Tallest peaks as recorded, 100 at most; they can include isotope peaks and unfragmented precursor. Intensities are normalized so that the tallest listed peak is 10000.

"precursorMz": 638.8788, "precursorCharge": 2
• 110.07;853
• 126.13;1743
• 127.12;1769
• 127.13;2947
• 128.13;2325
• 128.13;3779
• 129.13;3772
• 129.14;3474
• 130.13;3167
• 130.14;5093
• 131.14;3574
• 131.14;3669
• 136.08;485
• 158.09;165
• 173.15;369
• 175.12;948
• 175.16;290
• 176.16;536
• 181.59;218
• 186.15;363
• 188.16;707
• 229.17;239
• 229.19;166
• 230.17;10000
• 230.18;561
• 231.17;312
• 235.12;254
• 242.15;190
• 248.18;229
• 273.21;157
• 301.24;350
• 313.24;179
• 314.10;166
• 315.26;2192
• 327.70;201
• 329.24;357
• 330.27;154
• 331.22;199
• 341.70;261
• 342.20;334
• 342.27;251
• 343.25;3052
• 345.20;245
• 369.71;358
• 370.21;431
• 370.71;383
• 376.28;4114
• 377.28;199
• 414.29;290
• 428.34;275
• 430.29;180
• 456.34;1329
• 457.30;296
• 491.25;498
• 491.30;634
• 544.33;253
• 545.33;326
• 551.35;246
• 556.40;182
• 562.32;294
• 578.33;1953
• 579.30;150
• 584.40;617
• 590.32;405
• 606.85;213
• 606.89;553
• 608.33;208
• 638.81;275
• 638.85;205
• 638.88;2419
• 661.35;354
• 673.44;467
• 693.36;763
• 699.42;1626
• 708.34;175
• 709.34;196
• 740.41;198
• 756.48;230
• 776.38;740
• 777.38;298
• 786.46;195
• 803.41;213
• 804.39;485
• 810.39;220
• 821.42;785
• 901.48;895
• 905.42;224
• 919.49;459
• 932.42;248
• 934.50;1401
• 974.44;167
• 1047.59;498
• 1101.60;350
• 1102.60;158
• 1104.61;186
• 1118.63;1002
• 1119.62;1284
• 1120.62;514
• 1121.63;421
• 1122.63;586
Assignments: [(376.28, "y1 +K(+229.16)"), (491.30, "y2 +D"), (578.33, "y3 +S"), (693.36, "y4 +D"), (821.42, "y5 +Q"), (934.50, "y6 +I"), (343.25, "b1 +(+229.16)-I"), (456.34, "b2 +I"), (584.40, "b3 +Q"), (699.42, "b4 +D"), (786.46, "b5 +S"), (901.48, "b6 +D"), (803.41, "y5-H2O"), (804.39, "y5-NH3"), (315.26, "a1"), (428.34, "a2"), (556.40, "a3"), (638.88, "precursor(2+)"), (230.17, "whole tag"), (126.13, "tag reporter"), (127.12, "tag reporter"), (127.13, "tag reporter"), (128.13, "tag reporter"), (128.13, "tag reporter"), (129.13, "tag reporter"), (129.14, "tag reporter"), (130.13, "tag reporter"), (130.14, "tag reporter"), (131.14, "tag reporter"), (131.14, "tag reporter"), (231.17, "whole tag M+1"), (377.28, "y1 M+1")]
Shortlist:
- (+229.16)-IIQDSDK(+229.16) 0.99
Formula: C50[13C]8H99N11[15N]2O18 | Error: -0.8 ppm | Residues whose order the peaks leave open: none

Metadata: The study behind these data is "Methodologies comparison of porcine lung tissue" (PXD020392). Sample organism: Sus scrofa domesticus. Conditions of this sample: material: lung tissue; tmt mix: control and hydrogen sulfide inhalation lung samples; fraction: fraction 4. The proteins were cleaved with trypsin. Measured on Orbitrap Fusion Lumos (HCD).